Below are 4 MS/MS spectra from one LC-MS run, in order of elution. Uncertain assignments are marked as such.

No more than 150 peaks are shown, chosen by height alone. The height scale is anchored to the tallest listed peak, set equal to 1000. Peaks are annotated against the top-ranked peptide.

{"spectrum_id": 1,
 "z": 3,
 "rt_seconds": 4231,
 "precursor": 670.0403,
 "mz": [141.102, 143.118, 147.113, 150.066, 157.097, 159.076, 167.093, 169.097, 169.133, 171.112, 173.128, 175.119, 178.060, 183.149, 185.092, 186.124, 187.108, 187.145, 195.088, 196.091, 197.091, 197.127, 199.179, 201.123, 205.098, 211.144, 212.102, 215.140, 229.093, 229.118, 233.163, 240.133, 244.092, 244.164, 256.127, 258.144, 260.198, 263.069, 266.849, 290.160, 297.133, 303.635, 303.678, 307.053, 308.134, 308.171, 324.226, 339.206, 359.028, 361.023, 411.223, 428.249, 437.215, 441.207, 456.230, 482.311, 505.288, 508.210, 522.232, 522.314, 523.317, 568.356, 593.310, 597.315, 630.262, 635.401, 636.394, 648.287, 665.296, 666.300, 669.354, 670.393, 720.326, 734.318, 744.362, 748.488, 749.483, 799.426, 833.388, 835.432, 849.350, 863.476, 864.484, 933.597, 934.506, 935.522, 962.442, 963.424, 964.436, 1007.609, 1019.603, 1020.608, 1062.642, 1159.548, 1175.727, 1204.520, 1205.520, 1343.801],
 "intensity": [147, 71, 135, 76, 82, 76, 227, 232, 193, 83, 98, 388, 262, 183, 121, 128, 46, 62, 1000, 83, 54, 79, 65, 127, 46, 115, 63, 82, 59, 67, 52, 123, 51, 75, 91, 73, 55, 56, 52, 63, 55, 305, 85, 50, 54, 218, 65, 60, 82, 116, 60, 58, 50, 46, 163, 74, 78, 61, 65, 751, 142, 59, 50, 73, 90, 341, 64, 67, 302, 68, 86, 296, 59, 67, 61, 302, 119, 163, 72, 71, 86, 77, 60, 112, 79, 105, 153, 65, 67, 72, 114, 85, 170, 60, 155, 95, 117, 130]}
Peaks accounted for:
175.119 → y1
522.314 → y4
635.401 → y5
748.488 → y6
933.597 → y7
1062.642 → y8
1175.727 → y9
1343.801 → y11
195.088 → b2
308.171 → b3
437.215 → b4
665.296 → b6
833.388 → b8
505.288 → y4-NH3
290.160 → b3-H2O
167.093 → a2
324.226 → internal-LLP
411.223 → internal-PALE
428.249 → internal-LEK[+57.0215]
196.091 → b2 M+1
523.317 → y4 M+1
666.300 → b6 M+1
Possible peptides:
1. GHLENNPALEK[+57.0215]LLPHIR - leaning

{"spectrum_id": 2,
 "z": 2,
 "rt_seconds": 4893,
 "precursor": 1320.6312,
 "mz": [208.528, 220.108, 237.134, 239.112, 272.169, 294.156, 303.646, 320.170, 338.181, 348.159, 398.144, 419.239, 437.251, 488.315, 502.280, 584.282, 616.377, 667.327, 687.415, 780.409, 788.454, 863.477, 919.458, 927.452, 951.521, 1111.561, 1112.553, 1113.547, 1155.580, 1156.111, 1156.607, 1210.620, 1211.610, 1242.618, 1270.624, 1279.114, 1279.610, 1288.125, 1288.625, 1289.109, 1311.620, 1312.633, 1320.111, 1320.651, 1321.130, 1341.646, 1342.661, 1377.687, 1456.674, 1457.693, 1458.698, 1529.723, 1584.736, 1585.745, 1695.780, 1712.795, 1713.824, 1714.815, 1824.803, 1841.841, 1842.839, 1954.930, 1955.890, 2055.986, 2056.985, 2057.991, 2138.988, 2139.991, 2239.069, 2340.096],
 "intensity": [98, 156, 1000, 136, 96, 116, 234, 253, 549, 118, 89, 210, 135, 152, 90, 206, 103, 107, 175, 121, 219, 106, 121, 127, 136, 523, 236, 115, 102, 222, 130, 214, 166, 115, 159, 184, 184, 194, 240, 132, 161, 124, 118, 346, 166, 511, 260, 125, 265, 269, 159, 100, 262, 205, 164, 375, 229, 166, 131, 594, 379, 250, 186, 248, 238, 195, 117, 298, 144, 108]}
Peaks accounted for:
488.315 → y4
616.377 → y5
687.415 → y6
788.454 → y7
951.521 → y8
1111.561 → y9
1210.620 → y10
1341.646 → y11
1456.674 → y12
1584.736 → y13
1712.795 → y14
1841.841 → y15
1954.930 → y16
2055.986 → y17
1270.624 → y21²⁺
237.134 → b2
338.181 → b3
437.251 → b4
584.282 → b5
927.452 → b8
1695.780 → y14-NH3
1824.803 → y15-NH3
320.170 → b3-H2O
419.239 → b4-H2O
667.327 → b6-H2O
780.409 → b7-H2O
1288.125 → parent-CH4SO²⁺
1311.620 → parent-NH3²⁺
239.112 → internal-HT
348.159 → internal-TVM[+15.9949]
1288.625 → parent-CH4SO²⁺ M+1
1585.745 → y13 M+1
1842.839 → y15 M+1
2056.985 → y17 M+1
2057.991 → y17 M+2
Possible peptides:
1. VHTVM[+15.9949]TLEQQDMVC[+57.0215]YTAQTLVR at M+1 - confident
Theoretical neutral mass: 2638.2553 Da
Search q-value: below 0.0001
Source protein: Interleukin enhancer-binding factor 2 (ILF2, Q12905)

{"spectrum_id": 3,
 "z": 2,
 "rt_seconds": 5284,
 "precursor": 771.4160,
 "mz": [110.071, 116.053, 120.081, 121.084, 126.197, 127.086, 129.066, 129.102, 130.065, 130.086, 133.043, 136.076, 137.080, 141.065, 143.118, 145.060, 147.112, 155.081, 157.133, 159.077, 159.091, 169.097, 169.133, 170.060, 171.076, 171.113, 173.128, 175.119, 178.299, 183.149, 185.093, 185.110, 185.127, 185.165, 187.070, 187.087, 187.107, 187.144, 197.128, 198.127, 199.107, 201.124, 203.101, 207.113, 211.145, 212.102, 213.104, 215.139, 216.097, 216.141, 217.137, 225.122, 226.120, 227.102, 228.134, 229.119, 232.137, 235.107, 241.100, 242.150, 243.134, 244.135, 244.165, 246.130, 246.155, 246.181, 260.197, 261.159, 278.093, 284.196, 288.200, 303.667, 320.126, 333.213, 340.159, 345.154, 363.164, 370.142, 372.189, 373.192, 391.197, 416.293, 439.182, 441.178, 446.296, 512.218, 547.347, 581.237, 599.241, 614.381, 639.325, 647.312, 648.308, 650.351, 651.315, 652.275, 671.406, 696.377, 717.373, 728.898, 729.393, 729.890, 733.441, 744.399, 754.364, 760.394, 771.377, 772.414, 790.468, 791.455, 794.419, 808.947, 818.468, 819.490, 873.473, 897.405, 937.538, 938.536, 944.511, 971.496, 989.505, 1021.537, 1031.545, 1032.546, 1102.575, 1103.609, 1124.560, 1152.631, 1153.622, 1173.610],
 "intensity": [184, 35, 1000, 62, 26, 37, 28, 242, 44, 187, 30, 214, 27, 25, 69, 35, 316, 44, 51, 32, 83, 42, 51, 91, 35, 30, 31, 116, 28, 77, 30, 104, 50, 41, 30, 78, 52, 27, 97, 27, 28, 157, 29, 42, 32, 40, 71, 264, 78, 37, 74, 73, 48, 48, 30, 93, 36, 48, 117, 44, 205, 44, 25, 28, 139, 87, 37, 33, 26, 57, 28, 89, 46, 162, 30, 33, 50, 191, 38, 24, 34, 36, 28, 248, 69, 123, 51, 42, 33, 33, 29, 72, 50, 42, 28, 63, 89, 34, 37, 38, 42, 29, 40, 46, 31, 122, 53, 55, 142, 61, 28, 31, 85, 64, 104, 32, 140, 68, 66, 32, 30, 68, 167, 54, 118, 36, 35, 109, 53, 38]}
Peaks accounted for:
147.112 → y1
246.181 → y2
333.213 → y3
446.296 → y4
547.347 → y5
733.441 → y6
790.468 → y7
937.538 → y8
1152.631 → y10
650.351 → y11²⁺
243.134 → b2
129.102 → y1-H2O
130.086 → y1-NH3
225.122 → b2-H2O
372.189 → b3-H2O
215.139 → a2
345.154 → internal-FSQ-H2O
363.164 → internal-FSQ
391.197 → internal-FGK[+58.0055]
120.081 → imm. F
121.084 → imm. F M+1
216.141 → a2 M+1
244.135 → b2 M+1
938.536 → y8 M+1
Possible peptides:
1. ELFSQFGK[+58.0055]TLSVK - leaning

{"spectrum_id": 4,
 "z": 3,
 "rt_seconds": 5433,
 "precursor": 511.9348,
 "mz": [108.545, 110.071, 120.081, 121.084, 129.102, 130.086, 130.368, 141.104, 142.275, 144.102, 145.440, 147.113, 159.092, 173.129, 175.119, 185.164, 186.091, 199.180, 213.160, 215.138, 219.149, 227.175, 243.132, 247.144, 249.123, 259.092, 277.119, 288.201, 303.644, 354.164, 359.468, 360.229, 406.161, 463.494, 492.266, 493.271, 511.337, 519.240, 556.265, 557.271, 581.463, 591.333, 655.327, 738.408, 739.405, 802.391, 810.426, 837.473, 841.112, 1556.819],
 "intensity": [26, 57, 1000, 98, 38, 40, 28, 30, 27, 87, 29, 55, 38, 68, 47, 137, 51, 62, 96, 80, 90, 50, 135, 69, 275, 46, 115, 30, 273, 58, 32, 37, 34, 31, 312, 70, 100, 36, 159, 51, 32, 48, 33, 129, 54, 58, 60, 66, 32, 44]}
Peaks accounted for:
175.119 → y1
556.265 → y4
655.327 → y5
802.391 → y6
277.119 → b2
406.161 → b3
519.240 → b4
492.266 → y4-CH4SO
591.333 → y5-CH4SO
738.408 → y6-CH4SO
837.473 → y7-CH4SO
249.123 → a2
185.164 → internal-LV-CO
199.180 → internal-LL-CO
213.160 → internal-LV
215.138 → internal-EL-CO
219.149 → internal-VF-CO
227.175 → internal-LL
243.132 → internal-EL
247.144 → internal-VF
259.092 → internal-EE
360.229 → internal-LVF
110.071 → imm. H
120.081 → imm. F
121.084 → imm. F M+1
493.271 → y4-CH4SO M+1
557.271 → y4 M+1
739.405 → y6-CH4SO M+1
Possible peptides:
1. FEELLVFVPHM[+15.9949]R at M+1 - fairly confident
Theoretical neutral mass: 1531.7857 Da
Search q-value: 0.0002
Source protein: Beta-1,4-galactosyltransferase 7 (B4GALT7, Q9UBV7)

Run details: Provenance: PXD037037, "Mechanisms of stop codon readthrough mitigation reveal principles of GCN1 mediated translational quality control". Organisms in this study: Caenorhabditis elegans and Homo sapiens. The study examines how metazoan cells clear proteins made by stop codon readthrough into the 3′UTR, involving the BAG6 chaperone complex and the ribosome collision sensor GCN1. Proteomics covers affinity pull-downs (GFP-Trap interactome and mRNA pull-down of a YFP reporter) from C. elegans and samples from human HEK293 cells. Peptides were produced with trypsin as the protease. Mass spectrometer Q Exactive HF, fragmentation HCD.